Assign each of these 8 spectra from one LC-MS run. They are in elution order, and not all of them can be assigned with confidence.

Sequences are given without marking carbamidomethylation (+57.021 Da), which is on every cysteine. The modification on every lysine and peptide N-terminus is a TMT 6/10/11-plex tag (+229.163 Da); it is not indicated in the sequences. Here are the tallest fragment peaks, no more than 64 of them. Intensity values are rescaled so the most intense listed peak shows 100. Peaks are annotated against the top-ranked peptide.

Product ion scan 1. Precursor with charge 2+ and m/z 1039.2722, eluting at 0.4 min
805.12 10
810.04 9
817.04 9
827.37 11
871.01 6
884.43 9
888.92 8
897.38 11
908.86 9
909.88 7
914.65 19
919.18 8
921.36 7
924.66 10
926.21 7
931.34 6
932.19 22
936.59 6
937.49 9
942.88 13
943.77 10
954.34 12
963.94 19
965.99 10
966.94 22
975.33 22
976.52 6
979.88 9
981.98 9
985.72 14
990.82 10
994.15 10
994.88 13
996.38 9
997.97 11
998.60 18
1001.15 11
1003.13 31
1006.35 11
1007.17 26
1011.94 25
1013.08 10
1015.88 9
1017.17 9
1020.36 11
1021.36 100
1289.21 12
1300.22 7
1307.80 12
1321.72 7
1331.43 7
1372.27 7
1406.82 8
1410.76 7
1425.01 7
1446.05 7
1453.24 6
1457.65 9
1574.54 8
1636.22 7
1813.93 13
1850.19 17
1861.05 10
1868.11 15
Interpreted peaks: none made
Rank 1: no peptide assigned

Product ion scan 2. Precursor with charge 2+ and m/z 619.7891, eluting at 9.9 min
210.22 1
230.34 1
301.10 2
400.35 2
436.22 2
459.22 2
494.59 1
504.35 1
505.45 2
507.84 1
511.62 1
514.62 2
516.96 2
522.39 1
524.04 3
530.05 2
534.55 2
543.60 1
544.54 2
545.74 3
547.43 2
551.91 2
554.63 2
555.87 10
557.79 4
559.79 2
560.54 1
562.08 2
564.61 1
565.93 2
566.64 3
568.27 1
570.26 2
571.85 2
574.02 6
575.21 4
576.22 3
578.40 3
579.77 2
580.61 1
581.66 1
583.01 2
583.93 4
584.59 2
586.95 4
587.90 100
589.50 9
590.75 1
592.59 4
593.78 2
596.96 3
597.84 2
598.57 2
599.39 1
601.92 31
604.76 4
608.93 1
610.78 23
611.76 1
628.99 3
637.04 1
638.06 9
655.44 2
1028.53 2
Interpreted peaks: none made
Rank 1: unknown

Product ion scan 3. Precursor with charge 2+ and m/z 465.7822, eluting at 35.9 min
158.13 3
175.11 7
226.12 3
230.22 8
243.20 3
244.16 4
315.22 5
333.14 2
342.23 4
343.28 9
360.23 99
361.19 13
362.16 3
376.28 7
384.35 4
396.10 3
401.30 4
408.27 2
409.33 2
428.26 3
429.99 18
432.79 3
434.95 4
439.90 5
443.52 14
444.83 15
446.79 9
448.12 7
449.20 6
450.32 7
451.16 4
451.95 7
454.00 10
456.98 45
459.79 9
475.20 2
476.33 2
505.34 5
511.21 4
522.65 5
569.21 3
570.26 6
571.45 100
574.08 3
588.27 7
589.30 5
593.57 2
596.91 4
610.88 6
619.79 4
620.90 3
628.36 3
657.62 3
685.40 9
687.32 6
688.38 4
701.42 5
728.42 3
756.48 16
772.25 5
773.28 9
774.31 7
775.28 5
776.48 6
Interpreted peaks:
| m/z | ion |
|---|---|
| 571.45 | b3 |
| 360.23 | y4 |
| 456.98 | prec-18^2 |
| 756.48 | b6 |
| 361.19 | y4 13C |
| 343.28 | b1 |
| 685.40 | b5 |
| 175.11 | y1 |
| 588.27 | y6 |
| 315.22 | a1 |
| 628.36 | b4 |
| 158.13 | y1-17 |
| 428.26 | a2 |
| 475.20 | y5 |
Rank 1: LLDGGAR [highly likely, 85%]; alternatively something unlisted [less likely, 15%]
Monoisotopic mass: 929.5497 Da; Bond coverage: 6 of 6

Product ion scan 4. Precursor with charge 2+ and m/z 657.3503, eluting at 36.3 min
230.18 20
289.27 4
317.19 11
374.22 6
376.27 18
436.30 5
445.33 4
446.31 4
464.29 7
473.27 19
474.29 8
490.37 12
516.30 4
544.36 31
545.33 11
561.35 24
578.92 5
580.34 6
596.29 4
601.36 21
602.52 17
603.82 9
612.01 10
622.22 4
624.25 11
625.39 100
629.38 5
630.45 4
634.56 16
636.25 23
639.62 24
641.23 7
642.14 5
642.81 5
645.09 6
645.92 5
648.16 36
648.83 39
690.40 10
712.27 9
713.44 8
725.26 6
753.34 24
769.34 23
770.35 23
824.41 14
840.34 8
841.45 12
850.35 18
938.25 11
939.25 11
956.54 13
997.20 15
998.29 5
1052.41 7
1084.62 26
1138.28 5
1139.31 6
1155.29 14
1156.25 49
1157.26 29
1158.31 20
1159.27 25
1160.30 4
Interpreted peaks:
| m/z | ion |
|---|---|
| 648.16 | prec-18^2 |
| 544.36 | y3-17 |
| 753.34 | b4 |
| 561.35 | y3 |
| 473.27 | y2-17 |
| 376.27 | y1 |
| 850.35 | y5 |
| 824.41 | b5 |
| 490.37 | y2 |
| 545.33 | y3-17 13C |
| 624.25 | b3 |
| 317.19 | b1 |
| 690.40 | y4 |
| 474.29 | y2-17 13C |
| 464.29 | b2 |
| 725.26 | a4 |
| 436.30 | a2 |
| 596.29 | a3 |
| 446.31 | b2-18 |
| 289.27 | a1 |
Rank 1: SFCEANK [highly likely, 90%]
Monoisotopic mass: 1312.6851 Da; Bond coverage: 6 of 6; Species: Homo sapiens

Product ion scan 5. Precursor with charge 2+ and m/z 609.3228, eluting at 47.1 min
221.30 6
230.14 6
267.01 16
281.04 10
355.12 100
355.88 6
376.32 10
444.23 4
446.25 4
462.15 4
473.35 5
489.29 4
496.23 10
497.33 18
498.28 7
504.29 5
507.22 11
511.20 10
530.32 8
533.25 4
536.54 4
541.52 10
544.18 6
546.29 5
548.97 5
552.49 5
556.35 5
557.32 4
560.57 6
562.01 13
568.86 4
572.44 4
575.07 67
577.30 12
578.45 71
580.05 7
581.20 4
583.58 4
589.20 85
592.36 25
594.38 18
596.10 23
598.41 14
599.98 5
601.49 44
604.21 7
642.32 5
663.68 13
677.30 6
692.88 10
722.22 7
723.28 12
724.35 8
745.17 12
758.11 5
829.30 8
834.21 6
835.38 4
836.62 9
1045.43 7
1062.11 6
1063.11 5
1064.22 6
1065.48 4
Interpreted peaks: none made
Rank 1: no confident match

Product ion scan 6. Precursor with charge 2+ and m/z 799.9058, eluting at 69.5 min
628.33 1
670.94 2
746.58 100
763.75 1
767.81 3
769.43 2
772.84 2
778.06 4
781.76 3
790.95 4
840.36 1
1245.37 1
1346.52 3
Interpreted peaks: none made
Rank 1: no peptide assigned

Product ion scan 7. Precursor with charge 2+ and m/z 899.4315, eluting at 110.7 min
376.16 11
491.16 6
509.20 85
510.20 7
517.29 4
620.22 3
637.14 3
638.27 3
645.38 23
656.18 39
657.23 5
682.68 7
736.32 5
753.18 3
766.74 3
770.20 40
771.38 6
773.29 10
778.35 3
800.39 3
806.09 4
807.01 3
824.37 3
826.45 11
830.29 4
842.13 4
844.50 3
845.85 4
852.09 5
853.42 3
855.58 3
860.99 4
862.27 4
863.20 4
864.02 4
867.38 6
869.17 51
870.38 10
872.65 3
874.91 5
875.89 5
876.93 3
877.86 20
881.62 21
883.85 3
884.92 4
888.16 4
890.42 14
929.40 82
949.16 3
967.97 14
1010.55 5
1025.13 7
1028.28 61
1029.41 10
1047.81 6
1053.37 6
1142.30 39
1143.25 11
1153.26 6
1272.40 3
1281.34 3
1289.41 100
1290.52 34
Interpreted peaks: none made
Rank 1: no reliable match

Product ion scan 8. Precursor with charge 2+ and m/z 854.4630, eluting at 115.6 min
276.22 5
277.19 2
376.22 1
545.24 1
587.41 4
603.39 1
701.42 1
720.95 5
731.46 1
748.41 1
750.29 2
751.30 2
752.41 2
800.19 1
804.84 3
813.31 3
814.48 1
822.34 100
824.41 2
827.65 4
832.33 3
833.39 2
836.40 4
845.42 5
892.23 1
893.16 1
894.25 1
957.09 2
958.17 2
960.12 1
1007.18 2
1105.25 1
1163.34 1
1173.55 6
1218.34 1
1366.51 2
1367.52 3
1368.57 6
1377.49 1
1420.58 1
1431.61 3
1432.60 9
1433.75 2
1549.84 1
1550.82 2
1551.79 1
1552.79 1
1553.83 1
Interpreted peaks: none made
Rank 1: none found

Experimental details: The biological material was derived from Homo sapiens. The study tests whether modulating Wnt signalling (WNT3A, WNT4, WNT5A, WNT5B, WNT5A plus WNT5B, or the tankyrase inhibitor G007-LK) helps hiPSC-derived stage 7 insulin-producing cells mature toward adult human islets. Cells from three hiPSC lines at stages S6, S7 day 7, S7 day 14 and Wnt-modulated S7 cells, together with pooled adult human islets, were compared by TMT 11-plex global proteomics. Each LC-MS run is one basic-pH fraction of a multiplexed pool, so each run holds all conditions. Conditions of this sample: run type: fraction series; material: hiPSC-derived pancreatic endocrine cells and adult pancreatic islets (mixed in TMT pool); extract: basic pH reversed-phase peptide fraction. enzyme=trypsin. Instrument used: Orbitrap Fusion. Fragmentation used: CID. Fragment masses are of low resolution, good to about 0.5 m/z.